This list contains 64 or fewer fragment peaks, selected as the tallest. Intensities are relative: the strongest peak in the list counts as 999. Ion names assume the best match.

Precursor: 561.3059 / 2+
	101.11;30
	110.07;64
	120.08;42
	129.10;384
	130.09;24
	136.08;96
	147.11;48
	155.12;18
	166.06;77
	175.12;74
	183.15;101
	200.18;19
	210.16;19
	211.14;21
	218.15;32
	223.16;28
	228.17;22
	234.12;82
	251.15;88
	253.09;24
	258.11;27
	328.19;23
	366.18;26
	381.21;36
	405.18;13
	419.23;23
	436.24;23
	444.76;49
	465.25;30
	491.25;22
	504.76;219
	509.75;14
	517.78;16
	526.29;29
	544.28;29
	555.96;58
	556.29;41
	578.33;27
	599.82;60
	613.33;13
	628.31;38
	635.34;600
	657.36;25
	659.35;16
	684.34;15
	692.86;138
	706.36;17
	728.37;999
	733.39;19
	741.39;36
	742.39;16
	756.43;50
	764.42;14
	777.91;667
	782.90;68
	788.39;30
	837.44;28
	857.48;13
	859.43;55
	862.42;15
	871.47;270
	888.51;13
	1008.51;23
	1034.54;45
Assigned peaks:
147.11	y(1)
218.15	y(2)
381.21	y(3)
544.28	y(4)
657.36	y(5)
756.43	y(6)
1008.51	y(8)
504.76	y(8)++
251.15	b(2)
366.18	b(3)
465.25	b(4)
578.33	b(5)
741.39	b(6)
129.10	y(1)-H2O
130.09	y(1)-NH3
223.16	a(2)
328.19	internal DVL
491.25	internal DVLY
101.11	imm. K
110.07	imm. H
136.08	imm. Y
Sequences that fit:
1. IHDVLYYAK, 99%
Molecular formula: C54H80N12O14
Calculated mass: 1120.5917 Da
Error: +4.9 ppm
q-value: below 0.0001
From protein: Conserved hypothetical archaeal protein (MMP0358, Q6M0B3)
Measured neutral mass: 1120.597 Da
Residues the ladder does not order: none

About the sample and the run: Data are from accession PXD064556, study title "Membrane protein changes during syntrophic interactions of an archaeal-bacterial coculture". Organisms in this study: Nitratidesulfovibrio vulgaris str. Hildenborough and Methanococcus maripaludis S2. Sample details: treatment: monoculture; material: whole cells; medium: CCMA medium, anaerobic, 37 °C; time: stationary phase. Digestion protease: trypsin. The fragmentation method was HCD, and the measurements were made on Orbitrap Exploris 480.